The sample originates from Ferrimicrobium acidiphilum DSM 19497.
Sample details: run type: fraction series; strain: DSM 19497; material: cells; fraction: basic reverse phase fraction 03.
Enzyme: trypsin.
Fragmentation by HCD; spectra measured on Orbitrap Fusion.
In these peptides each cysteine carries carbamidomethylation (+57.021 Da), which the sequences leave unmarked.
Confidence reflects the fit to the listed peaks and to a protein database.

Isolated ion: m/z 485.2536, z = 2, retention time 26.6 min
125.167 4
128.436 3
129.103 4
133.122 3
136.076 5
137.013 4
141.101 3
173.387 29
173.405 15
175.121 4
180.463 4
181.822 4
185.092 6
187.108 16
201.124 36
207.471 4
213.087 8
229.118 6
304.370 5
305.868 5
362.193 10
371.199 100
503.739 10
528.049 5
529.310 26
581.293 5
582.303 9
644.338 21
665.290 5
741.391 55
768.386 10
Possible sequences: {"DLPDSGPIR": 0.98}
Mods: none
Formula: C41H68N12O15
Theoretical neutral mass: 968.4927 Da
Mass error: -0.1 ppm
Matched intensity: 64%
Cleavages seen: 4 of 8
Protein: histidine kinase (cheA, A0A0D8FUG2)
Protein positions: 658-666
Organism: Ferrimicrobium acidiphilum
Measured neutral mass: 968.493 Da
Ions assigned: y1 (175.121), y5 (529.310), y6 (644.338), y7 (741.391), y7 2+ (371.199), b2 (229.118), y7-H2O 2+ (362.193), a2 (201.124), internal PD-CO (185.092), internal PD (213.087)